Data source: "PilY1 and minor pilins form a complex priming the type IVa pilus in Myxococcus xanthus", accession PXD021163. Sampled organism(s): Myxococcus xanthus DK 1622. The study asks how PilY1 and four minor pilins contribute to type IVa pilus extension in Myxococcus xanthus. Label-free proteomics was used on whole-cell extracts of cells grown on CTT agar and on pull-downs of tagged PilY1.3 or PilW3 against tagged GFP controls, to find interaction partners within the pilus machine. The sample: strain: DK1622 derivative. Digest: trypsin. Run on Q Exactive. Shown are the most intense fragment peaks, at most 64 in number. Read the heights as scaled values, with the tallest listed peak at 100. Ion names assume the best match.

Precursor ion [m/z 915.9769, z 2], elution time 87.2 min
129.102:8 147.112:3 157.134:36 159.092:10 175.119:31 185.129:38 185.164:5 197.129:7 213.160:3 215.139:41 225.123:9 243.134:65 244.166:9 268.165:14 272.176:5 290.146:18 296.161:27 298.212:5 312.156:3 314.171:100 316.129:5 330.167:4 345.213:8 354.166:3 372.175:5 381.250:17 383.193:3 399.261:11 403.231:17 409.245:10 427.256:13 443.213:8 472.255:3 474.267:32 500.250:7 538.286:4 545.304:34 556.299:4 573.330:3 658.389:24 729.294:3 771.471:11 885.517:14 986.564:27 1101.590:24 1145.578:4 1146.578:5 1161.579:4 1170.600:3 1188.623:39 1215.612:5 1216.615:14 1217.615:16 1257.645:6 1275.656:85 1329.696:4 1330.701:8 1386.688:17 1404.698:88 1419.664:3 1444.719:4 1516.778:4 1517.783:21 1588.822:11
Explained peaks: y1+ +R (175.119), y2+ +D (290.146), y3+ +I (403.231), y4+ +A (474.267), y5+ +A (545.304), y6+ +L (658.389), y7+ +L (771.471), y8+ +N (885.517), y9+ +T (986.564), y10+ +D (1101.590), y11+ +S (1188.623), y12+ +S (1275.656), y13+ +E (1404.698), y14+ +I (1517.783), y15+ +A (1588.822), b2+ +EL (243.134), b3+ +A (314.171), b4+ +I (427.256), b5+ +E (556.299), y12-H2O+ (1257.645), y13-H2O+ (1386.688), b2-H2O+ (225.123), b3-H2O+ (296.161), b4-H2O+ (409.245), b5-H2O+ (538.286), a2+ (215.139), a4+ (399.261), internal-LA-CO (157.134), internal-LA (185.129), internal-LAI (298.212), internal-IES-H2O (312.156), internal-IES (330.167)
Sequences that fit:
- ELAIESSDTNLLAAIDR (99%)
Modifications: none; Molecular formula: C77H131N21O30; Explained intensity: 81%; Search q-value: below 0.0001; Source protein: Ribosome hibernation promoting factor (MXAN_4815, Q1D2Z7); Position in protein: 67-83; Species: Myxococcus xanthus; Observed mass: 1829.939 Da